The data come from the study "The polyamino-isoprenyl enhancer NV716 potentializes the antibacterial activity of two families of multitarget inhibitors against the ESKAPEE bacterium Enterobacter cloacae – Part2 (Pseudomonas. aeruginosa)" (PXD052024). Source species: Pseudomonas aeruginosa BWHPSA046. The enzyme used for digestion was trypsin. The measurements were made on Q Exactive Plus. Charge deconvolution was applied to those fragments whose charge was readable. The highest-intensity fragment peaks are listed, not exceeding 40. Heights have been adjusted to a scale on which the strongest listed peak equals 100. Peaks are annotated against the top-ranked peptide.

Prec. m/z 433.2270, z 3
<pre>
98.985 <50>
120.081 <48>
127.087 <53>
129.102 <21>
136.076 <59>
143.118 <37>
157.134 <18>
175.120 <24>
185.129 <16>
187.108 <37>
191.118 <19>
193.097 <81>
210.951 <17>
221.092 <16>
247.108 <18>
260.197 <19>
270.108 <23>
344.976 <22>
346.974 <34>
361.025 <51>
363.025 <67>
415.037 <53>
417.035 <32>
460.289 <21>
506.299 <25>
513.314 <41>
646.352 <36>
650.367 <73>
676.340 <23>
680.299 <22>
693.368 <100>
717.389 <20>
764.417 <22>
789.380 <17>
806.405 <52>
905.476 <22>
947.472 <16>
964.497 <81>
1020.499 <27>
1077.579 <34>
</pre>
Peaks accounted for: 136.076 -> immonium Y; 175.120 -> y1; 193.097 -> a2; 221.092 -> b2; 513.314 -> y5; 764.417 -> y7; 947.472 -> y9-NH3; 964.497 -> y9; 1077.579 -> y10
Shortlist:
#1 GYIAENHGAPLR | very high
Molecular formula: C57H88N18O17
Calculated monoisotopic mass: 1296.6575 Da
Precursor error: +1.3 ppm
Explained intensity: 26%
From protein: Homogentisate 1,2-dioxygenase (hmgA, Q9X4G0)
Residues whose order the peaks leave open: G1-Y2, A4-E5, N6-H7, G8-L11